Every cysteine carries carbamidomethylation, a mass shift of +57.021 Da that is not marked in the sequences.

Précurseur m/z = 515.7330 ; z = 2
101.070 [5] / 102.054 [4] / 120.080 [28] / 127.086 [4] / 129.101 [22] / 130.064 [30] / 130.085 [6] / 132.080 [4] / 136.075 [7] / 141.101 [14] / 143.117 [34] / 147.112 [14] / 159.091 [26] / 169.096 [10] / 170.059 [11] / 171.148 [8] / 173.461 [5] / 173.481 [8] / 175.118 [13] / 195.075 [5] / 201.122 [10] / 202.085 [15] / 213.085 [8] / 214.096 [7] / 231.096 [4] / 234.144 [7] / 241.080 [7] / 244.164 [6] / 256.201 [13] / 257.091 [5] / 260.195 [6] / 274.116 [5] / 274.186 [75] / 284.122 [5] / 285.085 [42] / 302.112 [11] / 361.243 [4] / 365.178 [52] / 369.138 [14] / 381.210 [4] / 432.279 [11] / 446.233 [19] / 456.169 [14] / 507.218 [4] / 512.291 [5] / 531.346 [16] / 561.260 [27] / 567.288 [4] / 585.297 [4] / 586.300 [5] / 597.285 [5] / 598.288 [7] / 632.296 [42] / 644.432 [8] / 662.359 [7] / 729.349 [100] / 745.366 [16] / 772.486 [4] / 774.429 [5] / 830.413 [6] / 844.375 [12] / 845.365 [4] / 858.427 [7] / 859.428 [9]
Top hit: WDPADGDVR
P(correct): 99%
Modified residues: none; Calculated mass: 1029.4516 Da; Precursor error: -0.1 ppm; Cleavages seen: 7 of 8; Neutral mass: 1029.451 Da
Annotated peaks: 175.118 y1 | 274.186 y2 | 446.233 y4 | 561.260 y5 | 632.296 y6 | 729.349 y7 | 365.178 y7^2 | 844.375 y8 | 302.112 b2 | 274.116 a2 | 507.218 parent-NH3^2 | 141.101 internal PA-CO | 169.096 internal PA | 213.085 internal DP | 284.122 internal DPA | 456.169 internal PADGD | 159.091 immonium W

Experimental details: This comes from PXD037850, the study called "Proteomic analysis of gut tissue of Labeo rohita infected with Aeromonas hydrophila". Sample: Labeo rohita. Sample details: material: intestine tissue; treatment: vehicle (PBS injection); time: 48 hours post infection. Proteins were cut into peptides with trypsin. Spectra were acquired by HCD fragmentation; the instrument was Orbitrap Fusion.